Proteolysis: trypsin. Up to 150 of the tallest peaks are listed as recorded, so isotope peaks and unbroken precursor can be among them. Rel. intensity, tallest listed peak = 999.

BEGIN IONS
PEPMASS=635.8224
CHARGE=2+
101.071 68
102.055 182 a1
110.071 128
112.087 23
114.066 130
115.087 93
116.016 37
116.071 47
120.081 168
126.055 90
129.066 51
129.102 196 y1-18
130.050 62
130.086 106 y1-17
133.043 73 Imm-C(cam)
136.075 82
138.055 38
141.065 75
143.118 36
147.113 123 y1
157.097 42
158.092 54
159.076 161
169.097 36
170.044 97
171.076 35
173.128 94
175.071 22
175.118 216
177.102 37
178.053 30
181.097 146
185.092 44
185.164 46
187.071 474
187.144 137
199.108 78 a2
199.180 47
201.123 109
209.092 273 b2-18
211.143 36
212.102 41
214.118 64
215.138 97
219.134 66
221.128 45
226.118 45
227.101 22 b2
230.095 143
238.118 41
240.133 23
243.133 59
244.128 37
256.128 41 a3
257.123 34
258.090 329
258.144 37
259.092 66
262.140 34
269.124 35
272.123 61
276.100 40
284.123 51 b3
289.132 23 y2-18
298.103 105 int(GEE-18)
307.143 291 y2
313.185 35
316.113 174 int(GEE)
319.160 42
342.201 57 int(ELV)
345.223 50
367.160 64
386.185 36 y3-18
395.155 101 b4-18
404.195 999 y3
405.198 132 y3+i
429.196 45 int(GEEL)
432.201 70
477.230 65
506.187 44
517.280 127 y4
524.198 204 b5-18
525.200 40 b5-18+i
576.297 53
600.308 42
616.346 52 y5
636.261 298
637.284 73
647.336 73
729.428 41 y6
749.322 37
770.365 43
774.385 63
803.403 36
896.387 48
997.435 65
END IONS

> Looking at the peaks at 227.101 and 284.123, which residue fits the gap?
Between the peaks lies a gap of 57.022, matching glycine (G), for which the residue mass is 57.021.

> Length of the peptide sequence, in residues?
It has 11 residues.

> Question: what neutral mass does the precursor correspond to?
Subtract 1.00728 from the m/z and multiply the result by 2: 1269.630 Da.

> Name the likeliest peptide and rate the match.
EPGEELVIPC(cam)K
Conf.: 99%